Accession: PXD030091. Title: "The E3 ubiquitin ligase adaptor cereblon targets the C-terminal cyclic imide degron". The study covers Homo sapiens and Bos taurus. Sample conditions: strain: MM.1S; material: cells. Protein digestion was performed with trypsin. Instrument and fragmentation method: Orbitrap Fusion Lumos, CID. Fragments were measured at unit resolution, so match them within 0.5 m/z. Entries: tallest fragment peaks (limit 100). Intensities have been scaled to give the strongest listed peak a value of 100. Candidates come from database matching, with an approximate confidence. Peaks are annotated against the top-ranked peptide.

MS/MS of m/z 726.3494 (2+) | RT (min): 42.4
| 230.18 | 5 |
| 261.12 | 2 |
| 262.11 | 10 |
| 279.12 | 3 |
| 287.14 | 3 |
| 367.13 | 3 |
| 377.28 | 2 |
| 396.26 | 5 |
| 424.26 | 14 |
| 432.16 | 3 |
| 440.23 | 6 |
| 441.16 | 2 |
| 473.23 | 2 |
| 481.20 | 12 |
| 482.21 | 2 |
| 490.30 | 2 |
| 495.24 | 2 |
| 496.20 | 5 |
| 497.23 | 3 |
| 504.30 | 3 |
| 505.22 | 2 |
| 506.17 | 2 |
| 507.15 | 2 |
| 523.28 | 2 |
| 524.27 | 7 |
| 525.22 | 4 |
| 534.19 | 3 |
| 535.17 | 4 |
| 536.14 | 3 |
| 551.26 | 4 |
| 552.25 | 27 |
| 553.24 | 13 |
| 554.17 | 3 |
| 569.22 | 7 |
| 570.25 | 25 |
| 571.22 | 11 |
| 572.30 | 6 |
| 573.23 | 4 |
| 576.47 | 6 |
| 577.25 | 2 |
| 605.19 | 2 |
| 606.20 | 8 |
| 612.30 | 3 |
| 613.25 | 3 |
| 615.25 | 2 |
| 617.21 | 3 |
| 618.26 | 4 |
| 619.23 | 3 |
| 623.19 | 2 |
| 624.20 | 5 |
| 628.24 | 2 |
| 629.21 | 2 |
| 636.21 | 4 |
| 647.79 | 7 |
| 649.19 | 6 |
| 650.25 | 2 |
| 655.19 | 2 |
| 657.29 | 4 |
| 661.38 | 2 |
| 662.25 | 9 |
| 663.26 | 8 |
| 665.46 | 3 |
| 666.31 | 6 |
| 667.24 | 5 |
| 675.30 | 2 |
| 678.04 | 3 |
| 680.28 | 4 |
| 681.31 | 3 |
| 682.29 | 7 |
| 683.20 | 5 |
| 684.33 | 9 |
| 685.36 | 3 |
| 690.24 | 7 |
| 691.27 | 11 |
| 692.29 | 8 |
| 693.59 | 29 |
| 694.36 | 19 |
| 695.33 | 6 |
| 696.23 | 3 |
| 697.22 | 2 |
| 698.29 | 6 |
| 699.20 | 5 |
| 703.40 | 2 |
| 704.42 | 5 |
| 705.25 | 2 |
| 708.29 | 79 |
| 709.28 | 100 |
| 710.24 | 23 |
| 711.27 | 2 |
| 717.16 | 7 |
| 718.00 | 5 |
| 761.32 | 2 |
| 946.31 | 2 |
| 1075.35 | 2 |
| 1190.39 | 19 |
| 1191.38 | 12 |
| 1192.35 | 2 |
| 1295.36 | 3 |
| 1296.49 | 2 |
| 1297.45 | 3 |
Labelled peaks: y2 +SR (262.11) | y3 +D (377.28) | y6 +GQE (691.27) | b1 +(+229.16)-G (287.14) | b6 (761.32) | b9 +GQE (1075.35) | b10 +D (1190.39) | y5-NH3 (617.21) | b5-H2O (615.25) | b10 M+1 (1191.38)
Hits:
1. (+229.16)-GTTSGQGQEDSR	90%
PTMs: a TMT 6/10/11-plex tag on the N-terminus
Formula: C53[13C]4H95N18[15N]O25
Calculated mass: 1450.6851 Da
Share of listed intensity explained: 9%
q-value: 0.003
Neutral mass: 1450.684 Da